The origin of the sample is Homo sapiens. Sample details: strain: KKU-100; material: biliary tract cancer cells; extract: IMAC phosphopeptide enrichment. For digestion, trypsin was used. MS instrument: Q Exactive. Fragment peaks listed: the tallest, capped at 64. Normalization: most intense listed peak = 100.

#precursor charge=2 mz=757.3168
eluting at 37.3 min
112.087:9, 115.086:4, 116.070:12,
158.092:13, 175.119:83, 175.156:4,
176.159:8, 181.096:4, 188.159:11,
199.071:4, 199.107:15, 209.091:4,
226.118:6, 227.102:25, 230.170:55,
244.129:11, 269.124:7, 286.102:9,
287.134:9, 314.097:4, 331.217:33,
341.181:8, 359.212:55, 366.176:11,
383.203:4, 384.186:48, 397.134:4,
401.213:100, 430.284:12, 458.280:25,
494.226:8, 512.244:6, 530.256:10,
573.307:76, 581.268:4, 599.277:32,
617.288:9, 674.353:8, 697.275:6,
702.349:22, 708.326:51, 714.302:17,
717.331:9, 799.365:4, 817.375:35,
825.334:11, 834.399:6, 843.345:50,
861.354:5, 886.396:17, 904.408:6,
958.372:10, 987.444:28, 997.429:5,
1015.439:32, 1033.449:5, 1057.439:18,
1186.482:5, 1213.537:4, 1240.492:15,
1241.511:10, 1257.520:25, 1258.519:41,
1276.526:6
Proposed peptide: [TMT6plex]-EVDEDS[Phospho]EPER (prob. 0.99)
PTMs: a TMT 6/10/11-plex tag on the N-terminus and phosphorylation on S6
Molecular formula: C55[13C]4H94N14[15N]O29P
Precursor mass error: +0.4 ppm
Explained intensity: 74%
Cleavages seen: 8 of 9
Source protein: Ubiquitin carboxyl-terminal hydrolase 39 (USP39, Q53GS9)
Organism: Homo sapiens
Neutral mass: 1512.619 Da
Stretches of unproven order: P8-E9
Peak identities:
112.087	Imm-R-NH3
158.092	y1-NH3
175.119	y1
199.107	internal EP-CO
209.091	internal EP-H2O
227.102	internal EP
230.170	intact tag
287.134	y2-NH3
331.217	a1
359.212	b1
383.203	y3-H2O
384.186	y3-NH3
401.213	y3
430.284	a2
458.280	b2
512.244	y4-H2O
530.256	y4
573.307	b3
599.277	y5-H3PO4
674.353	a4
702.349	b4
708.326	precursor-H3PO4²⁺
714.302	y6-H3PO4
799.365	b5-H2O
817.375	b5
843.345	y7-H3PO4
886.396	b6-H3PO4
958.372	y8-H3PO4
1015.439	b7-H3PO4
1057.439	y9-H3PO4